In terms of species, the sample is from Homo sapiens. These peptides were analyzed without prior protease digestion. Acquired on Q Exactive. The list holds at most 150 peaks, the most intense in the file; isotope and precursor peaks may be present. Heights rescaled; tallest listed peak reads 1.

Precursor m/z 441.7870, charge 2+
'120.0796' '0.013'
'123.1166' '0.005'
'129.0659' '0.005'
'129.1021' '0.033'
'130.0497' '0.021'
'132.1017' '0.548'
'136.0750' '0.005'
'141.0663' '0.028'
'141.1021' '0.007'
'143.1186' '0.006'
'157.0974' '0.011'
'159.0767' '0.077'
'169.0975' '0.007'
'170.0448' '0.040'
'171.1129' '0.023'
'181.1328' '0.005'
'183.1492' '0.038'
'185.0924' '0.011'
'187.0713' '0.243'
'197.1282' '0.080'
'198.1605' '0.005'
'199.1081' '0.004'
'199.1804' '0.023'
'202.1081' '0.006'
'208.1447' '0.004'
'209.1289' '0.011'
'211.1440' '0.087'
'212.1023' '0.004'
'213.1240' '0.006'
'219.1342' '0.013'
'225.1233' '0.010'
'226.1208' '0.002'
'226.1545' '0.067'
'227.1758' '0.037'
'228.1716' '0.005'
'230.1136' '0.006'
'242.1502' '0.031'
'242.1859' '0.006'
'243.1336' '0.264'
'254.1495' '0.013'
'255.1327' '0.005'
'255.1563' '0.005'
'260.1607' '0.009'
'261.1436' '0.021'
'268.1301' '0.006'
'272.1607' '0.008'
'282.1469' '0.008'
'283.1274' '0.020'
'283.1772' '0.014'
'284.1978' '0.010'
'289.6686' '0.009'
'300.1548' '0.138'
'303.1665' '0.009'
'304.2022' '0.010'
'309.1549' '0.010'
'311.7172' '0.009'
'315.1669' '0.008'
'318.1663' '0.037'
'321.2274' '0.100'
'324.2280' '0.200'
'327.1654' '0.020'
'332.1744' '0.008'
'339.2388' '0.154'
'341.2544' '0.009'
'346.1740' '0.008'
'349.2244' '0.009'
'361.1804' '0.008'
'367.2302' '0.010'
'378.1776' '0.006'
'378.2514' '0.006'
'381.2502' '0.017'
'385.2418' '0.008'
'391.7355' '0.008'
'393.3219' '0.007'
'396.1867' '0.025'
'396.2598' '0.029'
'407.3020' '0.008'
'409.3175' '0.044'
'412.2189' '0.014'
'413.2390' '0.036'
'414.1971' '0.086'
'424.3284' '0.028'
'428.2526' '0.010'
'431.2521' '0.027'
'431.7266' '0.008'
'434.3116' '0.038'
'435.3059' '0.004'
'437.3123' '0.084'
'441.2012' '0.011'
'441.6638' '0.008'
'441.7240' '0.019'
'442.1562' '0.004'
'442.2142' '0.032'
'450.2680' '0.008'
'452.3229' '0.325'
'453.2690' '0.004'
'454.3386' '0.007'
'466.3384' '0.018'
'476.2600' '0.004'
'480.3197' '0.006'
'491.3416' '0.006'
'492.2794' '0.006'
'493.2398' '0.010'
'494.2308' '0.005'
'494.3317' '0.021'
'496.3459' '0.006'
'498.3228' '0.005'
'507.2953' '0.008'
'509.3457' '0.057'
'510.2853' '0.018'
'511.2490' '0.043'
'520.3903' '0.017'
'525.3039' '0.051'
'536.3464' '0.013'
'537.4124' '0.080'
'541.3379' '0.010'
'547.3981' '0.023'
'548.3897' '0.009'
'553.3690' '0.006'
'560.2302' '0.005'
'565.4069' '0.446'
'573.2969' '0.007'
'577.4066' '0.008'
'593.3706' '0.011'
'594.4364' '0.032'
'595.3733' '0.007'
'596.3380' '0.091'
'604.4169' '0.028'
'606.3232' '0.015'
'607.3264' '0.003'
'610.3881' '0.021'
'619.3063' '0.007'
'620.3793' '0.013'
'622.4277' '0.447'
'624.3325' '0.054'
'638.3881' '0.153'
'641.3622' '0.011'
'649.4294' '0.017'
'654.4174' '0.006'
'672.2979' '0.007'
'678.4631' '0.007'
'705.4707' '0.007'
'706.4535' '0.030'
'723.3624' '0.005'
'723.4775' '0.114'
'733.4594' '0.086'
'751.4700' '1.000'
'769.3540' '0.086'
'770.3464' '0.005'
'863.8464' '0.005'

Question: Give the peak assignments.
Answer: 132.1017 y1, 261.1436 y2, 318.1663 y3, 431.2521 y4, 226.1545 b2, 339.2388 b3, 452.3229 b4, 565.4069 b5, 622.4277 b6, 311.7172 b6(2+), 751.4700 b7, 243.1336 y2-H2O, 300.1548 y3-H2O, 413.2390 y4-H2O, 208.1447 b2-H2O, 209.1289 b2-NH3, 321.2274 b3-H2O, 434.3116 b4-H2O, 547.3981 b5-H2O, 604.4169 b6-H2O, 733.4594 b7-H2O, 367.2302 b7-H2O(2+), 198.1605 a2, 424.3284 a4, 537.4124 a5, 594.4364 a6, 723.4775 a7, 143.1186 IG-CO internal, 159.0767 GE-CO internal, 171.1129 IG internal, 183.1492 PL-CO internal, 187.0713 GE internal, 199.1804 LL-CO internal, 211.1440 PL internal, 227.1758 LL internal, 284.1978 LIG internal, 324.2280 PLL internal, 437.3123 PLLI internal, 494.3317 PLLIG internal

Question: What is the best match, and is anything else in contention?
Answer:
  KPLLIGEL, 0.99

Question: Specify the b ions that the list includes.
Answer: b2, b3, b4, b5, b6 and b7.